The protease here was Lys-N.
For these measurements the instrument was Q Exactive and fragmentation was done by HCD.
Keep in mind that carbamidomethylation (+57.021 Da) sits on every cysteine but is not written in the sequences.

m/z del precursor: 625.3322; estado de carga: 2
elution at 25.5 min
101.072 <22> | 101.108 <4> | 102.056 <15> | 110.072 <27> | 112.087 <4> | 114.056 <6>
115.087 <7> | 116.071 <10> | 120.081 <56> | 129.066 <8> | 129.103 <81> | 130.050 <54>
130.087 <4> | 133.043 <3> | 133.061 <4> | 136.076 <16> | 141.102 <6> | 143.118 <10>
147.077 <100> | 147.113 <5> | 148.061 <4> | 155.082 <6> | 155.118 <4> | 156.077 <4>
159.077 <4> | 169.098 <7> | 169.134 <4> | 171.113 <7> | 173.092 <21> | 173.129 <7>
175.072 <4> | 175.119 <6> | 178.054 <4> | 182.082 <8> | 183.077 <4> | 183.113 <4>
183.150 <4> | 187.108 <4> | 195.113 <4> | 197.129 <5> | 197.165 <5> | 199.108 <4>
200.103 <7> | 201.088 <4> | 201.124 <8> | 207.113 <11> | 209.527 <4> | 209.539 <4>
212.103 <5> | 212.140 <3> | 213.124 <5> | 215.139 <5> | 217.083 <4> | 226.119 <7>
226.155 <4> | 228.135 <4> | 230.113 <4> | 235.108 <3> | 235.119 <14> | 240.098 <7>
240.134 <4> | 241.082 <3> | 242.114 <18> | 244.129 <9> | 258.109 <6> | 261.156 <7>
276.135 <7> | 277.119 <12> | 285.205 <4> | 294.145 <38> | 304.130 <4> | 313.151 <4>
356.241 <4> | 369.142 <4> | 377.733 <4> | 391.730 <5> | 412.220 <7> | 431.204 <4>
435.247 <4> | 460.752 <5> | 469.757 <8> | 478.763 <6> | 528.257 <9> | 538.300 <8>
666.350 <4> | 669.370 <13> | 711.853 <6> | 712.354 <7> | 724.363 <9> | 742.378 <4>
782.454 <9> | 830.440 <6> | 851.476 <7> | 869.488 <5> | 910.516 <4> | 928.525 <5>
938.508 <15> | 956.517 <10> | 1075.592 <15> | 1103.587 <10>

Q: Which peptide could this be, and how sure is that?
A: KRAPSELSSFQ, high

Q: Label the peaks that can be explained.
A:
147.08	y_1
294.15	y_2
285.21	b_2
356.24	b_3
669.37	b_6
782.45	b_7
391.73	b_7^2
869.49	b_8
435.25	b_8^2
956.52	b_9
478.76	b_9^2
1103.59	b_10
129.07	y_1-18
130.05	y_1-17
276.14	y_2-18
277.12	y_2-17
851.48	b_8-18
938.51	b_9-18
469.76	b_9-18^2
101.11	a_1
928.53	a_9
1075.59	a_10
101.07	imm Q
102.06	imm E
112.09	imm R-17
120.08	imm F

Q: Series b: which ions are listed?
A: b2, b3, b6, b7, b8, b9 and b10.

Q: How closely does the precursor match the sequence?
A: The error is +2.9 ppm, given a calculated m/z of 625.3304.

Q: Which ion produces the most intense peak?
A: For m/z 147.077, the assignment is y_1: the last residue (Q), charge 1+.